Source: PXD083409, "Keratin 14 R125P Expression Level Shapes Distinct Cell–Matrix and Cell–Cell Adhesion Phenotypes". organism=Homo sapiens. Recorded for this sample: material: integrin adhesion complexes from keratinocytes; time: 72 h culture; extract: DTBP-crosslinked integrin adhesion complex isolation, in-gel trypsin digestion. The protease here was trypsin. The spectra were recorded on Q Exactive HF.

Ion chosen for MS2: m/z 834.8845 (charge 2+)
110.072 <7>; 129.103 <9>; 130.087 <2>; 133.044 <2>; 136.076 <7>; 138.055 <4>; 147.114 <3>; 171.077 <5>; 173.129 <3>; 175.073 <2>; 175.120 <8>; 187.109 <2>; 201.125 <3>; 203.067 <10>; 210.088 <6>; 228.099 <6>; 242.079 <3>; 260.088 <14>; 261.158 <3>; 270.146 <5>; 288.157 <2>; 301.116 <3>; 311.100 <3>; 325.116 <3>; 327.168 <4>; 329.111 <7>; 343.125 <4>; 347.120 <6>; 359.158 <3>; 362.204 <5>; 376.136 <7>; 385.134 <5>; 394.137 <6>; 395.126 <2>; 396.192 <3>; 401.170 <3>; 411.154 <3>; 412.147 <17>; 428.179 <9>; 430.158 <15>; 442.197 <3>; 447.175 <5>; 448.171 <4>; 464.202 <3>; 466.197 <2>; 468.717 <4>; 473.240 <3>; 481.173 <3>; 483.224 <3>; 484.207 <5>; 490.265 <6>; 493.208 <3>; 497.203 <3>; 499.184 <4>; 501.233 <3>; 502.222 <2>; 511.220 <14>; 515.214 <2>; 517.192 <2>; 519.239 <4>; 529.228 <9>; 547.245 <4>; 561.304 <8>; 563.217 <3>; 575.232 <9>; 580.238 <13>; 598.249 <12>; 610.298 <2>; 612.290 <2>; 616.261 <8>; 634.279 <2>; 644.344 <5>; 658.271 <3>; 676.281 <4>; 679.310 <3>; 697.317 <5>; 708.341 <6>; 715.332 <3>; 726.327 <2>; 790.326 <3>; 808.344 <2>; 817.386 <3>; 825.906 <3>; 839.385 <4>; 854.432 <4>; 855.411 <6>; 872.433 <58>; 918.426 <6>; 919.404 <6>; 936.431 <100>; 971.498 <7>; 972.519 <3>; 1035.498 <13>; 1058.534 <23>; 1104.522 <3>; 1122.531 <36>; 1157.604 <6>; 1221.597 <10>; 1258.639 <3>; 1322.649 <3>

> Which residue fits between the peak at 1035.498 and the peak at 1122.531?
The residue matching the gap of 87.033 is serine (S), residue mass 87.032.

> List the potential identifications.
- SDGSTVSVPMM[Oxidation]AQTNK (95%)

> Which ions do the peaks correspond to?
936.431: y8, 872.433: y8-CH4SO, 1122.531: y10, 1058.534: y10-CH4SO, 430.158: b5-H2O, 260.088: b3, 1035.498: y9, 1221.597: y11, 203.067: b2, 529.228: b6-H2O, 575.232: int(PMM[Oxidation]AQ), 129.103: y1-H2O, 561.304: y5, 616.261: b7-H2O, 971.498: y9-CH4SO, 329.111: b4-H2O, 376.136: int(PMM[Oxidation]), 347.120: b4, 490.265: y4, 1157.604: y11-CH4SO, 919.404: y8-NH3, 708.341: y6, 918.426: y8-H2O, 362.204: y3, 270.146: int(STV-H2O), 644.344: y6-CH4SO, 447.175: int(PMM[Oxidation]A), 676.281: int(PMM[Oxidation]AQT), 448.171: b5, 468.717: y8^2, 839.385: y7, 547.245: b6, 261.158: y2, 201.125: int(TV), 242.079: b3-H2O, 473.240: y4-NH3, 173.129: int(TV-CO), 1322.649: y12, 147.114: y1, 715.332: b8-H2O, 1104.522: y10-H2O, 187.109: int(VS), 288.157: int(STV), 175.073: a2, 634.279: b7, 130.087: y1-NH3

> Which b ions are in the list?
b2, b3, b4, b5, b6 and b7.

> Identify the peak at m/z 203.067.
The signal at m/z 203.067 is annotated b2: the first 2 residues (SD), charge 1+.

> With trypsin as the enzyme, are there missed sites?
Zero.

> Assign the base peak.
m/z 936.431 is assigned as y8, that is, the last 8 residues (PMMAQTNK), charge 1+.